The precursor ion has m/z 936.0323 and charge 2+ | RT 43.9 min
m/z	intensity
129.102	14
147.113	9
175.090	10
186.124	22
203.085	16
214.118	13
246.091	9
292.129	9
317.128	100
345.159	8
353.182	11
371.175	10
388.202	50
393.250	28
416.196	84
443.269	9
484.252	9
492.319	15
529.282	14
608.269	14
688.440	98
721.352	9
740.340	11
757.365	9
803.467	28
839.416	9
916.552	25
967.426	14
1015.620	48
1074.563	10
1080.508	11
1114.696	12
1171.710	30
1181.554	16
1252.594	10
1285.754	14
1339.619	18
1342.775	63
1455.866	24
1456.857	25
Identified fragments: {"y1": 147.113, "y3": 393.250, "y4": 492.319, "y6": 688.440, "y7": 803.467, "y8": 916.552, "y9": 1015.620, "y10": 1114.696, "y11": 1171.710, "y12": 1285.754, "y13": 1342.775, "y14": 1455.866, "b2": 203.085, "b3": 317.128, "b4": 416.196, "b5": 529.282, "b8": 757.365, "y1-H2O": 129.102, "b8-NH3": 740.340, "b9-NH3": 839.416, "a2": 175.090, "a4": 388.202, "int. NV-CO": 186.124, "int. NV": 214.118, "int. MN": 246.091, "int. MNV": 345.159, "int. PVVF": 443.269, "y14 M+1": 1456.857}
Candidate: AMNVIGNGVVIDPVVFVK (99%)
Mods: none
Formula: C86H143N21O23S
Precursor mass error: +6.1 ppm
Share of listed intensity explained: 85%
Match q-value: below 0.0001
Source protein: Adenylosuccinate synthetase (purA, F0RH76)
Protein positions: 64-81
Order not shown by the fragments: A1-M2, P13-V14, F16-V17

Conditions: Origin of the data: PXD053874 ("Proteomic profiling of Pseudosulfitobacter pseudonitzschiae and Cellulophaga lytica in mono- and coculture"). Organisms in this study: Cellulophaga lytica and Pseudosulfitobacter pseudonitzschiae. Peptides were produced with trypsin as the protease. The peptide ions were fragmented by HCD; the mass spectrometer was Orbitrap Exploris 480.